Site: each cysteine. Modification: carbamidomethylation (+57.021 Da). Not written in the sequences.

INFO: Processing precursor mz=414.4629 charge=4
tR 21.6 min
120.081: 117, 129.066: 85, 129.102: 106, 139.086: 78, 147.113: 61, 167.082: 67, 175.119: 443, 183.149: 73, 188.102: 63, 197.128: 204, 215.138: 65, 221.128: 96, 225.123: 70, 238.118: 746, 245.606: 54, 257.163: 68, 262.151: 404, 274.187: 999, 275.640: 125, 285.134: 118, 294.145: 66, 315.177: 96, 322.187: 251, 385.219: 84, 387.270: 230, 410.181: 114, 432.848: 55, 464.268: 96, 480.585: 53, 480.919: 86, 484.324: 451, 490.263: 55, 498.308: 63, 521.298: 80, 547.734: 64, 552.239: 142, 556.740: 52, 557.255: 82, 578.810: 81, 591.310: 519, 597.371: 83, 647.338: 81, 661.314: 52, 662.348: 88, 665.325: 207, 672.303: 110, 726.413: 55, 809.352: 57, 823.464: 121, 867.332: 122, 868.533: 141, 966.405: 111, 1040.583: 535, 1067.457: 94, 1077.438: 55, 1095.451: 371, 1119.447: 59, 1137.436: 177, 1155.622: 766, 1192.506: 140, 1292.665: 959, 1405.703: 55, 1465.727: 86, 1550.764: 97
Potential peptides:
* NTFHDGDRVEPIVR, 99%
Theoretical neutral mass: 1653.8223 Da; Share of listed intensity explained: 38%; Bond coverage: 8 of 13; Protein match: NADP-dependent oxidoreductase domain-containing protein (SMACR_04649, A0A8S8ZGR5); Peptide ends: one end was not made by the enzyme; Order not fixed by the main ion series: N1-T2, H4-D5, G6-D7, R8-E10
Peak labels: immonium F (120.081), y1+ (175.119), a2+ (188.102), y2-NH3+ (257.163), y2+ (274.187), FH internal (285.134), RVE internal (385.219), y3+ (387.270), y12+++ (480.585), y12+++ iso1 (480.919), y4+ (484.324), y7+ (868.533), y9+ (1040.583), y11+ (1292.665)

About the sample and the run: Sample species: Sordaria macrospora. Recorded for this sample: strain: R19027 (wild type); genotype: wild type; genome: PRJNA391581; material: mycelium; time: 7 days; medium: BMM liquid medium; method: trypsin digestion, pH 8. The proteins had been digested by trypsin.